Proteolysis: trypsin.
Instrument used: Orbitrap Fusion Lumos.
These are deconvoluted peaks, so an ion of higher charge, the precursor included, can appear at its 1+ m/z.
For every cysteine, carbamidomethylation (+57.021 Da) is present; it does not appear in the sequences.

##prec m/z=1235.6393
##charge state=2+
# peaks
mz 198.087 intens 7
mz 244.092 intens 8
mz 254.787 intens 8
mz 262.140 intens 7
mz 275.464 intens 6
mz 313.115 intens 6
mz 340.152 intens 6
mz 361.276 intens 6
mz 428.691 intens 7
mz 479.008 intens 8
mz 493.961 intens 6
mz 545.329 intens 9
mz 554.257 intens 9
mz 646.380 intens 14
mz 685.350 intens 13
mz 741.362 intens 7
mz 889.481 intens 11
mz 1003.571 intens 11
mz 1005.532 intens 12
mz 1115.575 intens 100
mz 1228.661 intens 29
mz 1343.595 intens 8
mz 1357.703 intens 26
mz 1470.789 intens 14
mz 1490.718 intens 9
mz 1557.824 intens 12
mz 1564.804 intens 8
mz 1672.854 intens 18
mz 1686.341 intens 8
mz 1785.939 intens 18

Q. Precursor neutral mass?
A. 2469.264 Da. Working: subtract the proton mass 1.00728 from the m/z, then multiply by 2.

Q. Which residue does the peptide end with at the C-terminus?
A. Lysine, symbol K.

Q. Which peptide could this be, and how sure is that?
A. {"GSALDQLLDSIELPEGWTGLLDK": "99%"}

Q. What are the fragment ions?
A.
198.087  b3-18
244.092  internal-DQ
262.140  y2
545.329  y5
554.257  b6-18
646.380  y6
685.350  b7
889.481  y8
1005.532  y18-17^2
1115.575  y10
1228.661  y11
1357.703  y12
1470.789  y13
1557.824  y14
1672.854  y15
1785.939  y16

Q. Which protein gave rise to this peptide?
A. Ribosome biogenesis protein ERB1 (ERB1, Q04660), residues 186 to 208.

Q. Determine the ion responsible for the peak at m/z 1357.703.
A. That's y12 at m/z 1357.703, in other words the last 12 residues (ELPEGWTGLLDK), charge 1+.

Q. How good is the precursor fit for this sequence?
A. The theoretical m/z is 1235.6392, which gives an error of +0.1 ppm.

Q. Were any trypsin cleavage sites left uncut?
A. Zero missed sites.